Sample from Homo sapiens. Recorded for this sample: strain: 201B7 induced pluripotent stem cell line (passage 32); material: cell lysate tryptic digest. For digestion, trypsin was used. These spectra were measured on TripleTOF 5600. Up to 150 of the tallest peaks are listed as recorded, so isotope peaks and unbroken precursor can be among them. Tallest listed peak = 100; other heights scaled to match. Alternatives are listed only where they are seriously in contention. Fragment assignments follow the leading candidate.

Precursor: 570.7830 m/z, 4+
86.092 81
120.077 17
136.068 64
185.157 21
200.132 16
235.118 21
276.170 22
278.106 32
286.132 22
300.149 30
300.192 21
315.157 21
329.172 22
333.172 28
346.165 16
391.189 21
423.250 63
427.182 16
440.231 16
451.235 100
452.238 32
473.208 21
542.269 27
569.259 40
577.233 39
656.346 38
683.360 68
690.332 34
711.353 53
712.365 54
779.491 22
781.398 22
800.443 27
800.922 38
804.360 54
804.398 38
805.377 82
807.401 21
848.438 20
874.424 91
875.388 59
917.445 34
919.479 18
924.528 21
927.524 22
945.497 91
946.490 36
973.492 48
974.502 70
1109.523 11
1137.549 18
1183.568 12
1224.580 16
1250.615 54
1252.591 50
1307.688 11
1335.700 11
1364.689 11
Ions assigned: y3 at 333.172 | y6 at 690.332 | y8 at 804.360 | y9 at 917.445 | b5 at 711.353 | b6 at 874.424 | b7 at 973.492 | b9 at 1250.615 | b16++ at 974.502 | a3 at 423.250 | a7 at 945.497
What it could be:
- RFFPYYVYNIIGGLDEEGK, 90%
Mods: none
Monoisotopic mass: 2279.1263 Da
Intensity explained: 30%
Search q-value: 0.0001
From protein: Proteasome subunit beta type-1 (PSMB1, P20618)
Organism: Homo sapiens
Neutral mass: 2279.103 Da